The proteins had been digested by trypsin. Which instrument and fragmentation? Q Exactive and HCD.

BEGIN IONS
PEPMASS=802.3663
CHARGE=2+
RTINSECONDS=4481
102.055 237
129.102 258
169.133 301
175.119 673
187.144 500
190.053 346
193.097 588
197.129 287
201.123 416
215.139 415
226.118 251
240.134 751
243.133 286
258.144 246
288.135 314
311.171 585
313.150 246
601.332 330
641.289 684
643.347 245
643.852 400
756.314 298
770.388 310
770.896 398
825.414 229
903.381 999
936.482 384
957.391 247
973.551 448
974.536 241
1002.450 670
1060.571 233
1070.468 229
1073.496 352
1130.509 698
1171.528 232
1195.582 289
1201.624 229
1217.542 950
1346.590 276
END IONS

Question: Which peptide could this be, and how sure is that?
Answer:
* GSLESGAVFDSSYER, 0.99

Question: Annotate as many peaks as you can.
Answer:
102.055	E immonium
175.119	y1
201.123	int. SL
215.139	int. LE-28
240.134	b3-18
243.133	int. LE
258.144	b3
641.289	y5
756.314	y6
903.381	y7
1002.450	y8
1073.496	y9
1130.509	y10
1217.542	y11
1346.590	y12

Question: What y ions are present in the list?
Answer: y1, y5, y6, y7, y8, y9, y10, y11 and y12.

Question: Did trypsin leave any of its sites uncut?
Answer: No missed cleavages.

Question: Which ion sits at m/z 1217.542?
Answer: Ion: y11. m/z: 1217.542. Corresponds to the last 11 residues (SGAVFDSSYER), charge 1+.